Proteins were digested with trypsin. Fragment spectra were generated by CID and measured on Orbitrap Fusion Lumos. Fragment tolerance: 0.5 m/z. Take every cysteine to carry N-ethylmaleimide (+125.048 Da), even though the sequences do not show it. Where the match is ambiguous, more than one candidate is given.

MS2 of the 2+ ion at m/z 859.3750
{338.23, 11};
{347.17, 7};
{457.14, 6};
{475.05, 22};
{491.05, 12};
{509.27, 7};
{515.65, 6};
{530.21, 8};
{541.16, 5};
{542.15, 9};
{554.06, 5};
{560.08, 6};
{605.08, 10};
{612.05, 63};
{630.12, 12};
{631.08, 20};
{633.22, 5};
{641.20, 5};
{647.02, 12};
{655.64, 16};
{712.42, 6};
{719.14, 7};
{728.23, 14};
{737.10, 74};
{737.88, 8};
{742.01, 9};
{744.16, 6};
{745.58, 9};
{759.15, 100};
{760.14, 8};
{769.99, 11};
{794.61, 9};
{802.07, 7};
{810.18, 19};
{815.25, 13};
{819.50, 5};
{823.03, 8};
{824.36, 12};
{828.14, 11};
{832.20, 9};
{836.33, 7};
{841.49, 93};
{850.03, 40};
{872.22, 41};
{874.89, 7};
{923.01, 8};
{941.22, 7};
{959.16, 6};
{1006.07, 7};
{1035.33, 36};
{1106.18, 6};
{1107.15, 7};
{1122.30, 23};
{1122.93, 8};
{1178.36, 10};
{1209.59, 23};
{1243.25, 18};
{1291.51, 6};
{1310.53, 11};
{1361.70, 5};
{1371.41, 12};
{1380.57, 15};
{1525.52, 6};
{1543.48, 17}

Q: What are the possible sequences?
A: EDYTSSYIFHQGDR [near certain, 99%]

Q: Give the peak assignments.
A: y(3)+ at 347.17, y(4)-H2O+ at 457.14, y(4)+ at 475.05, b(4)-H2O+ at 491.05, y(10)++ at 605.08, y(5)+ at 612.05, y(11)++ at 655.64, y(12)-H2O++ at 728.23, y(12)++ at 737.10, y(6)-NH3+ at 742.01, y(6)+ at 759.15, y(6)+ 13C at 760.14, y(13)++ at 794.61, b(7)-H2O+ at 828.14, precursor-H2O++ at 850.03, y(7)+ at 872.22, b(8)-H2O+ at 941.22, b(8)+ at 959.16, y(8)+ at 1035.33, b(9)+ at 1106.18, y(9)+ at 1122.30, y(10)+ at 1209.59, b(10)+ at 1243.25, y(11)+ at 1310.53, b(11)+ at 1371.41, b(13)-H2O+ at 1525.52, b(13)+ at 1543.48